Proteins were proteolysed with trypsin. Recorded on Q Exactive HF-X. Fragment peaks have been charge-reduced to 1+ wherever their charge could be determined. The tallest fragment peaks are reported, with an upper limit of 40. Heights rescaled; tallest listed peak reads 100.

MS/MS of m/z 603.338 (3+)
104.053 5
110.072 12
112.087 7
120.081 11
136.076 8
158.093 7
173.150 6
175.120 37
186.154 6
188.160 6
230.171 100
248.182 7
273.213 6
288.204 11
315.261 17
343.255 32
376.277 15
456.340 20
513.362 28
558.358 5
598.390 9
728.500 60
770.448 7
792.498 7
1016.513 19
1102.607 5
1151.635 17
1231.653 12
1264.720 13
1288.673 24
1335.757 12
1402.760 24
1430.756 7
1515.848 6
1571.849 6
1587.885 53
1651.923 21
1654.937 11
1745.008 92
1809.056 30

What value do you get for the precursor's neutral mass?
With 1.00728 as the proton mass, (m/z − 1.00728) × 3 = 1806.992 Da.

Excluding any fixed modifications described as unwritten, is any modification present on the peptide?
Yes, it carries a TMT 6/10/11-plex tag on the N-terminus, carbamidomethylation on C5, oxidation on M9 and a TMT 6/10/11-plex tag on K10.

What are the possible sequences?
(tmt)-LLGPC(cam)MDIM(ox)K(tmt)R
Est. probability: 0.99
Close rivals: n/a

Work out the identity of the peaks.
104.053,imm M
112.087,imm R-NH3
158.093,y1-NH3
175.120,y1
230.171,tag ion
315.261,a1
343.255,b1
456.340,b2
513.362,b3
728.500,y4-CH4SO
770.448,b5
792.498,y4
1016.513,b7
1231.653,y8-CH4SO
1288.673,y9-CH4SO

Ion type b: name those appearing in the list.
b1, b2, b3, b5 and b7.

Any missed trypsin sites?
1, C-terminal to K10.

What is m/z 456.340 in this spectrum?
You are looking at b2 at m/z 456.340, which corresponds to the first 2 residues (LL), charge 1+.

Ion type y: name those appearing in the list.
y1 and y4.